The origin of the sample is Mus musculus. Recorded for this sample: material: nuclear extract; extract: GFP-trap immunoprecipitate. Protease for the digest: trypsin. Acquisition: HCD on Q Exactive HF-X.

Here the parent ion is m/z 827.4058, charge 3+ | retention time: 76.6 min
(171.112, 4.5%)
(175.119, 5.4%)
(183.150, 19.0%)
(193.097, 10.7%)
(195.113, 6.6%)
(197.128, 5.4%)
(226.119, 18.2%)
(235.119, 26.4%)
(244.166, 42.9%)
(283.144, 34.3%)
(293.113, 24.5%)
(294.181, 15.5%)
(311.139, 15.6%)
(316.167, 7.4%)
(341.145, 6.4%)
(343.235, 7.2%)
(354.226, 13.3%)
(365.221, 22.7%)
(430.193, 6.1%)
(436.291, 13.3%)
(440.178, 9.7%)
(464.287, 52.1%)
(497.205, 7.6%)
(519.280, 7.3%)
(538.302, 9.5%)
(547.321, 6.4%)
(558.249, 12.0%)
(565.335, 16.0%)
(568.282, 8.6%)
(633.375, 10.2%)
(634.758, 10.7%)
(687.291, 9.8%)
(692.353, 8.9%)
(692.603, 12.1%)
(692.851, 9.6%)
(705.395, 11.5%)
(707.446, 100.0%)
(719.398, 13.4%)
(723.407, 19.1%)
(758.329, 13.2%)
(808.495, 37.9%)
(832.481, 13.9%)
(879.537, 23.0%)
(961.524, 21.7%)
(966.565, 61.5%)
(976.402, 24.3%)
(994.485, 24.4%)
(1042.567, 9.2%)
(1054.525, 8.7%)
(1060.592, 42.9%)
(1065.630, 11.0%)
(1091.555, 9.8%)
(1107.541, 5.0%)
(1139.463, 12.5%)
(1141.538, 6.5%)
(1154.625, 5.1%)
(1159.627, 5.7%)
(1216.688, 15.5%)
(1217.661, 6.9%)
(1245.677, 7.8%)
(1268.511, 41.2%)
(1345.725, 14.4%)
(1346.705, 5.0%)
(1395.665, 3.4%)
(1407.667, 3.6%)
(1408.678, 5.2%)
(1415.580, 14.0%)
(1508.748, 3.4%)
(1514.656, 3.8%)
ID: DDKAQEASMYEFVSATPPVAVPK (very high)
Modifications: none; Calculated monoisotopic mass: 2479.1941 Da; Precursor mass error: +0.6 ppm; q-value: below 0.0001; Source protein: BRCA1-associated RING domain protein 1 (Bard1, O70445); Residues: 164-186; Measured neutral mass: 2479.196 Da
Annotated peaks: 171.112 [int VA], 195.113 [int PP], 197.128 [int PV], 244.166 [y_2], 293.113 [int YE], 294.181 [int PPV], 341.145 [b_3-H2O], 343.235 [y_3], 354.226 [y_7++], 365.221 [int PPVA], 430.193 [b_4], 464.287 [int PPVAV], 558.249 [b_5], 634.758 [b_11++], 687.291 [b_6], 707.446 [y_7], 758.329 [b_7], 808.495 [y_8], 879.537 [y_9], 966.565 [y_10], 976.402 [b_9], 1065.630 [y_11], 1139.463 [b_10], 1268.511 [b_11], 1415.580 [b_12], 1514.656 [b_13]